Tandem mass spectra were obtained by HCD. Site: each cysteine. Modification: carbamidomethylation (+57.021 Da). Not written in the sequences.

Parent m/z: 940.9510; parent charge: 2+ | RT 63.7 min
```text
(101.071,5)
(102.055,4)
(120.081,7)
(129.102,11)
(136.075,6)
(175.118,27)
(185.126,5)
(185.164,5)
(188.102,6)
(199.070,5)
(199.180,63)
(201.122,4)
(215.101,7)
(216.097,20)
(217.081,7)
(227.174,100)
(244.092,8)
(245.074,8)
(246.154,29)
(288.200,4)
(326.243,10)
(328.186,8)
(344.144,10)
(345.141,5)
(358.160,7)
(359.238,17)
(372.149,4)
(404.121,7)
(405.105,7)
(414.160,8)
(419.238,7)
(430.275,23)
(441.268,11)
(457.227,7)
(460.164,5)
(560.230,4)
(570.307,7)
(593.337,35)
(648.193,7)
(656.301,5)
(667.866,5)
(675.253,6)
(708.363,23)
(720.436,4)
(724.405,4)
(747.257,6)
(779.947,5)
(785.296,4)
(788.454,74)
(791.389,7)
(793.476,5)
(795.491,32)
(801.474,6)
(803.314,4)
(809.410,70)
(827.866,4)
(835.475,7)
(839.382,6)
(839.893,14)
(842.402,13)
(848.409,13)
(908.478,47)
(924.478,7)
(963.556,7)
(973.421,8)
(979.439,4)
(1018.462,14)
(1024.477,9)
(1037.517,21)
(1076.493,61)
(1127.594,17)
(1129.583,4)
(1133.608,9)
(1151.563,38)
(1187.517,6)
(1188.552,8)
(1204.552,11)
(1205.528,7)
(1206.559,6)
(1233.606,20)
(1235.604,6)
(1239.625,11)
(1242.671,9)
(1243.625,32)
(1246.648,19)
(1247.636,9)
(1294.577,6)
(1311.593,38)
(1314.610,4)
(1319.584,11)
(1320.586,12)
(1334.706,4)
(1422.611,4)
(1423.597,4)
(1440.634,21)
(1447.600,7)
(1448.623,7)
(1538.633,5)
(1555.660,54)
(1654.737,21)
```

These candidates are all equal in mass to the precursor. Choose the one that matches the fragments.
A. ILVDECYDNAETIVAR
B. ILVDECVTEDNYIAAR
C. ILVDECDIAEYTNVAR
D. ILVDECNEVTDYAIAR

Answer: D
Ion matches (b and y): 14 for A, 15 for B, 13 for C and 21 for D.

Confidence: very high
Fragment ions: 175.118 y1 | 246.154 y2 | 359.238 y3 | 430.275 y4 | 593.337 y5 | 708.363 y6 | 809.410 y7 | 908.478 y8 | 1037.517 y9 | 1151.563 y10 | 1311.593 y11 | 656.301 y11^2+ | 1440.634 y12 | 1555.660 y13 | 1654.737 y14 | 827.866 y14^2+ | 227.174 b2 | 326.243 b3 | 441.268 b4 | 570.307 b5 | 973.421 b8 | 1294.577 y11-17 | 1422.611 y12-18 | 1423.597 y12-17 | 1538.633 y13-17 | 199.180 a2 | 185.126 int AI | 199.070 int TD-18 | 201.122 int VT | 215.101 int VD | 216.097 int NE-28 | 217.081 int TD | 244.092 int NE | 245.074 int DE | 328.186 int LVD | 344.144 int VDE | 404.121 int ECN | 405.105 int DEC | 457.227 int LVDE | 102.055 Imm-E | 136.075 Imm-Y